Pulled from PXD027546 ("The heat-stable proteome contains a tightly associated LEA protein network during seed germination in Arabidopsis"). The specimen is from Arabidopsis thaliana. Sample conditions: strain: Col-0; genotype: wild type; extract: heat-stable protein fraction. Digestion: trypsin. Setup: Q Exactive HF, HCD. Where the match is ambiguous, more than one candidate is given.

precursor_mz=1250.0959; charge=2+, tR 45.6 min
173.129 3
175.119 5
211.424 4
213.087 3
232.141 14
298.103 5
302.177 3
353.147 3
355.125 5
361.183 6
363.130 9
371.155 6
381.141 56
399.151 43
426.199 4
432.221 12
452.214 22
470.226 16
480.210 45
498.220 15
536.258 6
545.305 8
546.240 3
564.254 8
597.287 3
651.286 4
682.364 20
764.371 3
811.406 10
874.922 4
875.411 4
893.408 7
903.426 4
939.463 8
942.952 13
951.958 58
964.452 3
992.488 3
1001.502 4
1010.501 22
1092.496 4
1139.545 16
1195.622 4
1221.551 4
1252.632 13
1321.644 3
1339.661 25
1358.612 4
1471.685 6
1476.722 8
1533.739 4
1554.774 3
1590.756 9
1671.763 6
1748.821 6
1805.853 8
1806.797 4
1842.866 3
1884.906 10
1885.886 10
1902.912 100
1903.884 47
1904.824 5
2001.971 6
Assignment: (pyro)-QGETVVPGGTGGHSLEAQEHLAEGR (confidence 99%)
Molecular formula: C104H163N33O39; Calculated monoisotopic mass: 2498.1786 Da; Share of listed intensity explained: 77%; Order not shown by the fragments: Q1-E3, G9-T10
Fragment ions: y1 (175.119), y2 (232.141), b3 (298.103), y3 (361.183), a4 (371.155), b4-H2O (381.141), b4 (399.151), y4 (432.221), a5 (470.226), b5-H2O (480.210), b5 (498.220), y5 (545.305), b6 (597.287), y6 (682.364), y7 (811.406), y17++ (874.922), y18++ (903.426), y8 (939.463), y19-H2O++ (942.952), y19++ (951.958), y9-H2O (992.488), y9 (1010.501), y10 (1139.545), y11 (1252.632), y12-H2O (1321.644), y12 (1339.661), b16-H2O (1471.685), y13 (1476.722), y14 (1533.739), y15 (1590.756), b18-NH3 (1671.763), y17 (1748.821), y18 (1805.853), y19-H2O (1884.906), y19-NH3 (1885.886), y19 (1902.912), y20 (2001.971)